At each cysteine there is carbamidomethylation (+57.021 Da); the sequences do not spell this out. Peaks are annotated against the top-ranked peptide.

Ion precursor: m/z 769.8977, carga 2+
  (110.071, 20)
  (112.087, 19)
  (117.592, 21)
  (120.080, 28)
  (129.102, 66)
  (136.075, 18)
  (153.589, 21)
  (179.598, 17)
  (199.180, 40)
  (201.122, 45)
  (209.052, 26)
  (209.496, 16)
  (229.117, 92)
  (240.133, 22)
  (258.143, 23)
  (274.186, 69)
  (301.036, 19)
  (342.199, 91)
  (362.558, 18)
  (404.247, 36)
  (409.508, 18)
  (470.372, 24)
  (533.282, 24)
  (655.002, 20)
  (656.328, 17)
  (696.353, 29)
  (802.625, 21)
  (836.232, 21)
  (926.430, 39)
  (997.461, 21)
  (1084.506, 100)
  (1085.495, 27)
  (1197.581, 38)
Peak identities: 404.247 = y3, 533.282 = y4, 696.353 = y5, 926.430 = y7, 997.461 = y8, 1084.506 = y9, 1197.581 = y10, 229.117 = b2, 342.199 = b3, 129.102 = y1-H2O, 258.143 = y2-H2O, 201.122 = a2, 136.075 = imm. Y
Suggested sequence: IDIISATEYEKEK
How sure: 0.99
Modifications: none | Chemical formula: C68H111N15O25 | Theoretical neutral mass: 1537.7876 Da | Precursor mass error: -4.4 ppm | Matched intensity: 56% | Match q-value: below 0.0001 | Neutral mass: 1537.781 Da | Residues whose order the peaks leave open: I1-D2, T7-E8, K11-K13

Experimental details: The biological material was derived from Nitrospira moscoviensis. Recorded for this sample: run type: fraction series; strain: M-1; genome: NZ_CP011801.1; material: cells; medium: NOB mineral salts medium with nitrite; setting: membrane bioreactor, steady state; extract: soluble protein fraction, high pH reversed-phase fractionated; fraction: high pH fraction 8. enzyme=trypsin. Source instrument: Q Exactive.